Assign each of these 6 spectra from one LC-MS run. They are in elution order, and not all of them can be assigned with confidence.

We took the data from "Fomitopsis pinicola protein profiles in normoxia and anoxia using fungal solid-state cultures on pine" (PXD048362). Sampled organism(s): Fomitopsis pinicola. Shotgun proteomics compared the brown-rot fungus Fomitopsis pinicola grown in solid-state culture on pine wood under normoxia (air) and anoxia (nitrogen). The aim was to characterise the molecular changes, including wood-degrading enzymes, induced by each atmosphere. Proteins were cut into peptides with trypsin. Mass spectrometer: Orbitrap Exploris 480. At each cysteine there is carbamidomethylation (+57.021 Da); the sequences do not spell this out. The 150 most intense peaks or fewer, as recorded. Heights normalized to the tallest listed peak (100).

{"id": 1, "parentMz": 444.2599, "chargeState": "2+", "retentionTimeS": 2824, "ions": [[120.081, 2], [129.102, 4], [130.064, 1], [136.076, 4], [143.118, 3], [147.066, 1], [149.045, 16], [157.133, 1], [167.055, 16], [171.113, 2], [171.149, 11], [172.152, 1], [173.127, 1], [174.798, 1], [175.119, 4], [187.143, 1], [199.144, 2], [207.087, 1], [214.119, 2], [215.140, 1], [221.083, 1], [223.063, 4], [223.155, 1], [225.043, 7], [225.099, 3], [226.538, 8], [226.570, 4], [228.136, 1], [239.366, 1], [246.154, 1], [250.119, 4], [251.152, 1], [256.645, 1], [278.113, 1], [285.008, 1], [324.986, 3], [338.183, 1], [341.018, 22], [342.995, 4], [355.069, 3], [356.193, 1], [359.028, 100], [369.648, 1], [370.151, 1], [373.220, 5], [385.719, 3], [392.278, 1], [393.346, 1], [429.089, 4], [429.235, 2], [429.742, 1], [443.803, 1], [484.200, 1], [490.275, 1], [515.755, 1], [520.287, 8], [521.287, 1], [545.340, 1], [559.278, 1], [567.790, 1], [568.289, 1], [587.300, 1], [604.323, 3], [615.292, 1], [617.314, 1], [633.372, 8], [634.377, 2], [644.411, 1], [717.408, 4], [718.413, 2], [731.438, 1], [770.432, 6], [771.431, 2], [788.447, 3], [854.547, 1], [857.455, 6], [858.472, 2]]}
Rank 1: VALNMLAR (probable, 90%)
Modified residues: none; Explained intensity: 7%; Bond coverage: 6 of 7; Order taken from the database: M5-L6
Peak labels: y1 175.119, y2 246.154, y4 490.275, y5 604.323, y6 717.408, y7 788.447, b2 171.113, y5-NH3 587.300, a2 143.118, y6 isotope 718.413
Likely also present: VVNYSHLFPTR, 3+, precursor 444.91. Ions: b2 199.144, y3 373.220, y4 520.287, y5 633.372, y6 770.432

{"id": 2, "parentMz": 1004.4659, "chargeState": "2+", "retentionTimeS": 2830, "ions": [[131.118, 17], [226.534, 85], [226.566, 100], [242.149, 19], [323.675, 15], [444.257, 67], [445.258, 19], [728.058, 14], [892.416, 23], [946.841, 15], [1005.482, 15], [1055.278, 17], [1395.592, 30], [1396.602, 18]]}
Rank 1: LQSQGVDTTADGEFDPATR (uncertain, 60%)
Peak labels: y4 444.257, y8 892.416, y13 1395.592, b2 242.149, y4 isotope 445.258, y13 isotope 1396.602

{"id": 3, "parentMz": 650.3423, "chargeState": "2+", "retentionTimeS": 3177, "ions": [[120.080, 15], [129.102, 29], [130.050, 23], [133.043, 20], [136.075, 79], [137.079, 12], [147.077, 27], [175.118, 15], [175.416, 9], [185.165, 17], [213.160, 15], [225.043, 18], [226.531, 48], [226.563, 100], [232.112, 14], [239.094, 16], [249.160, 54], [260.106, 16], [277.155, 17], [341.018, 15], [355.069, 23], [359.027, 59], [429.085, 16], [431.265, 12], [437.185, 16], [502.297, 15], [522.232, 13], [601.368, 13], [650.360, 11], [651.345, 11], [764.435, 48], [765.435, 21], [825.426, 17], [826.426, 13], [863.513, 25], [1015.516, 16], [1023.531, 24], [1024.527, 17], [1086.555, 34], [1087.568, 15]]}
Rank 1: LYCVYVAVGQK (secure, 99%)
Modified residues: only the fixed ones; Explained intensity: 41%; Bond coverage: 6 of 10; Protein match: ATP synthase subunit alpha (DAEQUDRAFT_696683, A0A165MIZ7); Order taken from the database: L1-Y2, V8-K11
Peak labels: y4 431.265, y5 502.297, y6 601.368, y7 764.435, y8 863.513, y9 1023.531, b2 277.155, b3 437.185, y1-H2O 129.102, a2 249.160, C(cam) immonium 133.043, Y immonium 136.075, Y immonium isotope 137.079, y7 isotope 765.435, y9 isotope 1024.527

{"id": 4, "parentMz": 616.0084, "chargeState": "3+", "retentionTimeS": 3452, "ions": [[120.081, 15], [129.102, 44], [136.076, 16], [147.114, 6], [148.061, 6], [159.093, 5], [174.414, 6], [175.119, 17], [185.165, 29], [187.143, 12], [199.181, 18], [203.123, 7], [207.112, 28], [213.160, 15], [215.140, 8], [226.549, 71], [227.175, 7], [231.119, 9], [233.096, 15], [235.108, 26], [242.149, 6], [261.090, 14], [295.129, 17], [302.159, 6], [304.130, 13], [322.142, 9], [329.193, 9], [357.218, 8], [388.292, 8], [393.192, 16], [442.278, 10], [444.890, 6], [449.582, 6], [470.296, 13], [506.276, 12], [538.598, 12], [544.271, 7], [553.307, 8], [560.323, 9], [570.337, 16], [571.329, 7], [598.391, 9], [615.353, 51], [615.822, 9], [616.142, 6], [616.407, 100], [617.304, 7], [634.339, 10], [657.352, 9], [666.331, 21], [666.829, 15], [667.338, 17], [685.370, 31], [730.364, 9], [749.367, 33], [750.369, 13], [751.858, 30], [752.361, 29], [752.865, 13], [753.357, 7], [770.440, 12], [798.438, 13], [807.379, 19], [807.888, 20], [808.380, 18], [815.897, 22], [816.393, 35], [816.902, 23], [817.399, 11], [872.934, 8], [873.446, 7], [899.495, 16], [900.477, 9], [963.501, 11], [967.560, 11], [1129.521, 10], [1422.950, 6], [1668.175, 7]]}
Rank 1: ILKAGGETLTLDQLAM(+15.99)R (secure, 99%)
Modified residues: oxidation on M16; Explained intensity: 17%; Bond coverage: 8 of 16; Protein match: Large ribosomal subunit protein uL15/eL18 domain-containing protein (FOMPIDRAFT_1022488, S8FY46); Order taken from the database: K3-T8, T10-L11, A15-M16
Peak labels: y1 175.119, y3 393.192, y4 506.276, y5 634.339, y6 749.367, y8 963.501, b2 227.175, b8 770.440, y3-CH4SO 329.193, y4-CH4SO 442.278, y5-CH4SO 570.337, y8-CH4SO 899.495, b10-NH3 967.560, a2 199.181, y6 isotope 750.369

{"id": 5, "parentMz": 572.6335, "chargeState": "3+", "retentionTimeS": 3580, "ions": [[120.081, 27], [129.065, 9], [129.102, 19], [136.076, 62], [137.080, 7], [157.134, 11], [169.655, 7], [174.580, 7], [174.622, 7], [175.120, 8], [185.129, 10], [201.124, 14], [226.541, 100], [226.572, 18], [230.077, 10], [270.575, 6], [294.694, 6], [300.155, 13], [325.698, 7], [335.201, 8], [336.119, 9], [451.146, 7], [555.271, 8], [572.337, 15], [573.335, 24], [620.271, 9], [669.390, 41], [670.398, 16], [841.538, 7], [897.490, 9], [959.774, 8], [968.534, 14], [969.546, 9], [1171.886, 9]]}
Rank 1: DGYDIAIADIPPAKEK (probable, 90%)
Modified residues: none; Explained intensity: 40%; Bond coverage: 5 of 15; Protein match: NAD-binding protein (FOMPIDRAFT_158592, S8FWU7); Order taken from the database: D1-Y3, I5-I7, D9-I10, P11-K16
Peak labels: y6 669.390, y6++ 335.201, y8 897.490, y9 968.534, b3 336.119, b4 451.146, y1-H2O 129.102, int. DIA 300.155, Y immonium 136.076, Y immonium isotope 137.080, y6 isotope 670.398, y9 isotope 969.546

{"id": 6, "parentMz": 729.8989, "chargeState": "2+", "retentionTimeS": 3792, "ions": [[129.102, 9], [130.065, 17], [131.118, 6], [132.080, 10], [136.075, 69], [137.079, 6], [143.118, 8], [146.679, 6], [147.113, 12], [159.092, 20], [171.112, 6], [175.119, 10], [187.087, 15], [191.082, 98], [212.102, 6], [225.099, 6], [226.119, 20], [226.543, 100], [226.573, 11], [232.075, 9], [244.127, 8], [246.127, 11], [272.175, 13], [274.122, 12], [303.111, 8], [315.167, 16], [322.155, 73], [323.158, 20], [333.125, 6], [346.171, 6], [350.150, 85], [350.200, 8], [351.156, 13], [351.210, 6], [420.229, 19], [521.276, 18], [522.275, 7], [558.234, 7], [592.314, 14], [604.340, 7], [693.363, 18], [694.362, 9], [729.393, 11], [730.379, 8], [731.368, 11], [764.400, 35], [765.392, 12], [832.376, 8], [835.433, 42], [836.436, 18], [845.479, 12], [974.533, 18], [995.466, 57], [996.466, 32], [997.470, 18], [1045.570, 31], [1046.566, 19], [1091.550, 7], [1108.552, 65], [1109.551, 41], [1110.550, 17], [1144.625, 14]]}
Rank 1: GSVAVAEQLTQSLR (probable, 90%)
Modified residues: none; Explained intensity: 12%; Bond coverage: 7 of 13; Protein match: non-specific serine/threonine protein kinase (FOMPIDRAFT_1054474, S8F8L5); Order taken from the database: G1-V3, Q8-L9, T10-L13
Peak labels: y1 175.119, y5 604.340, y7 845.479, y8 974.533, y9 1045.570, y10 1144.625, b3 244.127, b4 315.167, b3-H2O 226.119, y9 isotope 1046.566
Likely also present: YWLCAATATCIK, 2+, precursor 729.35. Ions: y1 147.113, b2 350.150, y3 420.229, y4 521.276, y5 592.314, y6 693.363, y7 764.400, y8 835.433, y9 995.466, y10 1108.552